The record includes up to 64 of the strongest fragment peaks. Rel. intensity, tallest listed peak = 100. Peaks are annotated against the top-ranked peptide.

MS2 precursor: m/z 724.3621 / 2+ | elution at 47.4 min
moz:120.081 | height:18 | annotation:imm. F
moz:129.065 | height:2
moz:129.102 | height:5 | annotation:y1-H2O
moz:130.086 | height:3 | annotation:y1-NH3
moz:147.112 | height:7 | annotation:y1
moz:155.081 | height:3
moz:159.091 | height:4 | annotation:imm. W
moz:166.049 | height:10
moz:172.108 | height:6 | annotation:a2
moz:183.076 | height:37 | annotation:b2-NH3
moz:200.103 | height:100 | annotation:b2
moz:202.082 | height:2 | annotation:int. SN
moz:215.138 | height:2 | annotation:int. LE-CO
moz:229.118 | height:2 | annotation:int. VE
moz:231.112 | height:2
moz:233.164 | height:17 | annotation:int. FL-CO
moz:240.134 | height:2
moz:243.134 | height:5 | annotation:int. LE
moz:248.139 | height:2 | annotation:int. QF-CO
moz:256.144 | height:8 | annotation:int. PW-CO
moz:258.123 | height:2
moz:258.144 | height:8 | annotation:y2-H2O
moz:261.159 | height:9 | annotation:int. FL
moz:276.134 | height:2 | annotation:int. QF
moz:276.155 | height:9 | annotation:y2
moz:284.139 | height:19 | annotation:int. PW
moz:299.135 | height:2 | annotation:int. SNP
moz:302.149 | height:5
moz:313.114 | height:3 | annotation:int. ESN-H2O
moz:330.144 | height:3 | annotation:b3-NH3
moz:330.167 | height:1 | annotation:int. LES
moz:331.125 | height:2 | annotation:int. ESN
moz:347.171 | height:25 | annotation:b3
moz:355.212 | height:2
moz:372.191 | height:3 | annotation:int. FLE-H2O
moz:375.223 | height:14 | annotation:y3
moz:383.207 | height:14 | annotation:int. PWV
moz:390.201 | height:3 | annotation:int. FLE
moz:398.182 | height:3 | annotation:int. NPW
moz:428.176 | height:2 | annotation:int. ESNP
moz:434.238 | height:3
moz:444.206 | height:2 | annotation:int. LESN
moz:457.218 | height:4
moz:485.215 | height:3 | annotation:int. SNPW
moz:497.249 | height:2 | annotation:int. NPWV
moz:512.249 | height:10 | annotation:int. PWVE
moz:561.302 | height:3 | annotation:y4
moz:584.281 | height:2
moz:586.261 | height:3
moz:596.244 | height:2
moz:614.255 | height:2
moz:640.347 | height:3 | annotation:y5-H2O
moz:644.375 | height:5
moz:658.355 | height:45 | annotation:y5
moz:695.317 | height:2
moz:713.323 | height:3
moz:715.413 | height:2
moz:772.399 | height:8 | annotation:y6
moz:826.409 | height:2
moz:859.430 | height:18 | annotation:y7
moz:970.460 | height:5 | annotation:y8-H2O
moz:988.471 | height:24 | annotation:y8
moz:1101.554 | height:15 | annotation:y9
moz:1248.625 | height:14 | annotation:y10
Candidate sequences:
1. AQFLESNPWVEK, 0.99
Monoisotopic mass: 1446.7143 Da
Matched intensity: 90%
Backbone bonds with an ion: 10 of 11
Taxon: Homo sapiens
Precursor neutral mass: 1446.710 Da
Residues the ladder does not order: A1-Q2

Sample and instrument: The sample under study is from Homo sapiens. Sample conditions: clinical group: histologically normal; time: adult; material: liver; extract: basic reversed-phase peptide fractionation; method: basic reversed-phase fractionation, LTQ Orbitrap Velos; fraction: 12. Which fragmentation method? HCD.